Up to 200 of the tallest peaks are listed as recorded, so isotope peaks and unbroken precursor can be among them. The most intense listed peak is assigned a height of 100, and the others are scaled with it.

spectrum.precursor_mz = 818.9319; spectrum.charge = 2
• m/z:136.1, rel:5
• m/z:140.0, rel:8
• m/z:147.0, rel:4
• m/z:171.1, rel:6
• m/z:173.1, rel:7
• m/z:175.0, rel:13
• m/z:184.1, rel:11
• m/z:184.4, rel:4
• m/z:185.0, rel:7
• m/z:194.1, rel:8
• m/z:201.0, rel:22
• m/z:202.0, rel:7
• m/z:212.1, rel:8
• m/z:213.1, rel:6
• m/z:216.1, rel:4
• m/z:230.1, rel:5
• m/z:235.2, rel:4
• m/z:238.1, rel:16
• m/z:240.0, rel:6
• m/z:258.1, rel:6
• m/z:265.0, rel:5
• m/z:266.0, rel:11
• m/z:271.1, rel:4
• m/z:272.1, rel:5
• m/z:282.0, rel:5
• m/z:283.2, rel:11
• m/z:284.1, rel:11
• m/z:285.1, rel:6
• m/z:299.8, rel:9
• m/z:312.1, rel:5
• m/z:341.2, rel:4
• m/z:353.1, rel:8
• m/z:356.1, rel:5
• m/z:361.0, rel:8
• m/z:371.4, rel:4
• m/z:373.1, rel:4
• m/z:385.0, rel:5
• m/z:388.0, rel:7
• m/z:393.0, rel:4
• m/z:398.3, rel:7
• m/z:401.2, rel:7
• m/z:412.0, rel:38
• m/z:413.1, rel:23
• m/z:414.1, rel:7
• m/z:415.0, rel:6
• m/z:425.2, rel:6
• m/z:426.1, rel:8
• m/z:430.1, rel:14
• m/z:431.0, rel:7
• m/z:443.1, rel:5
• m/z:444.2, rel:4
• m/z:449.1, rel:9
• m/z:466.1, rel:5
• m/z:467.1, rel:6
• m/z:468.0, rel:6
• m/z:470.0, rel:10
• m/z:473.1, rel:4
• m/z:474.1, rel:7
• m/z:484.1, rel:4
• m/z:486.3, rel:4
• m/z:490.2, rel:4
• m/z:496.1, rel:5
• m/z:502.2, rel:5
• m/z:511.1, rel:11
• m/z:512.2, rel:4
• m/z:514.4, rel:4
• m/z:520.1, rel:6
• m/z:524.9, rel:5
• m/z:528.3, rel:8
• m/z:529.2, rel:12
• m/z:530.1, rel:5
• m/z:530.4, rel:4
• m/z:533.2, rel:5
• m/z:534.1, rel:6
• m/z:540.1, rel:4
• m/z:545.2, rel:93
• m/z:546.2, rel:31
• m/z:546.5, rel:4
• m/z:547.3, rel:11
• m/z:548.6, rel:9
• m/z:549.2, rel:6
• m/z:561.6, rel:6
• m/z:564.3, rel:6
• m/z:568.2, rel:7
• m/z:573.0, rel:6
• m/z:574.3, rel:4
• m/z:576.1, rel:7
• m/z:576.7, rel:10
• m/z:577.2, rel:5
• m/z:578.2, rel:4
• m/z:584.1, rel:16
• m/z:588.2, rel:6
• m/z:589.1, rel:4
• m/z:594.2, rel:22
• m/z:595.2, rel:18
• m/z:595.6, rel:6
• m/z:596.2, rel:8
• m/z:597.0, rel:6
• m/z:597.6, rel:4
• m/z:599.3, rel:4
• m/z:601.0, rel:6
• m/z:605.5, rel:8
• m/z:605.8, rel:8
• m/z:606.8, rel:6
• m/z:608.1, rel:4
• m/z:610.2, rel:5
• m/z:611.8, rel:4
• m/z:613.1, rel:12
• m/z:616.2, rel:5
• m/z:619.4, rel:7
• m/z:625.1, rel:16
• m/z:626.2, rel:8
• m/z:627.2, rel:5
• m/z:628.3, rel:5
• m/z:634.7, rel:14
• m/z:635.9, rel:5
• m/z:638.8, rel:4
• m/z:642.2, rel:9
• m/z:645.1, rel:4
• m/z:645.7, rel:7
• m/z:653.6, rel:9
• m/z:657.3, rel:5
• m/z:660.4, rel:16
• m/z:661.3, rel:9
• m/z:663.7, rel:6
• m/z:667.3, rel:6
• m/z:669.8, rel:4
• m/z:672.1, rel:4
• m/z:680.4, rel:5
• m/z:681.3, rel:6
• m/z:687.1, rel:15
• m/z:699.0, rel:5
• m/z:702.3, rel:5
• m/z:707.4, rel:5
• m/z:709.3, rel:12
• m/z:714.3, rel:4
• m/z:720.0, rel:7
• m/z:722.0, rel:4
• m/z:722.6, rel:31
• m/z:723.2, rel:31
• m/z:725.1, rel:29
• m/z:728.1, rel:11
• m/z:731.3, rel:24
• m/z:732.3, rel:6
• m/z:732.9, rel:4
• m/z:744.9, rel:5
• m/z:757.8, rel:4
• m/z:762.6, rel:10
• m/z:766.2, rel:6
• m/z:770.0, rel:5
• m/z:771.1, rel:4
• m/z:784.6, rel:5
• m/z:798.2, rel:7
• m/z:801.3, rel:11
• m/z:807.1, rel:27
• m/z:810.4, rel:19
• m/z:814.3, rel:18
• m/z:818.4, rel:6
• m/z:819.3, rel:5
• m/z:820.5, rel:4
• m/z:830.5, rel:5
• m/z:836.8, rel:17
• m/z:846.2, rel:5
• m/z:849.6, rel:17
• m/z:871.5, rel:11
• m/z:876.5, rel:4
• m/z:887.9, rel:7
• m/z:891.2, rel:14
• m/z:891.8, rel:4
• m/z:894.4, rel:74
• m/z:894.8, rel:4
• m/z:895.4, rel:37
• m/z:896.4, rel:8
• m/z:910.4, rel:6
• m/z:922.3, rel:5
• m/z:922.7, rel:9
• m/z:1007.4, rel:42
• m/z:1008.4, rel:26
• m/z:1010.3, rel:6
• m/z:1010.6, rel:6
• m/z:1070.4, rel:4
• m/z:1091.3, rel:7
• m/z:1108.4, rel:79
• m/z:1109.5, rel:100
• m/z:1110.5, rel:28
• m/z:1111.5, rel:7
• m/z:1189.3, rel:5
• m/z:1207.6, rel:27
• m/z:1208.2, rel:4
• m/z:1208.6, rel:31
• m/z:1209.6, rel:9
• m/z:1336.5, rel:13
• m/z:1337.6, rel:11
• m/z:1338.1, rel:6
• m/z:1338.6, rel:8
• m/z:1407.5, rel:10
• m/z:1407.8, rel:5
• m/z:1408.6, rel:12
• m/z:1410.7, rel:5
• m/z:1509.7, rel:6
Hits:
1. QTAEVTIYAN[Deamidated]GTVIR (confidence 90%)
Modifications: deamidation on N10; Elemental formula: C71H117N19O25; Calculated monoisotopic mass: 1635.8468 Da; Explained intensity: 28%; Bonds covered: 9 of 14; Species: Trichodesmium erythraeum; Residues the ladder does not order: Q1-T2, A9-N10, G11-I14
Assigned peaks: y1 (175.0), y5 (545.2), y7 (731.3), y8 (894.4), y9 (1007.4), y10 (1108.4), y11 (1207.6), y12 (1336.5), b2 (230.1), b4 (430.1), b5 (529.2), y5-NH3 (528.3), y6-H2O (642.2), b2-H2O (212.1), b3-NH3 (284.1), b4-H2O (412.0), b5-H2O (511.1), b6-NH3 (613.1), immonium Y (136.1), b5 13C (530.1), y5 13C (546.2), y7 13C (732.3), y9 13C (1008.4), y12 13C (1337.6)

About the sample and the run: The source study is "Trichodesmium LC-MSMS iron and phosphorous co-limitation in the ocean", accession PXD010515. The sample under study is from Trichodesmium erythraeum IMS101. Digestion enzyme: trypsin. The experiment used Orbitrap Fusion as its mass spectrometer. The fragment scans are low resolution (about ±0.5 m/z).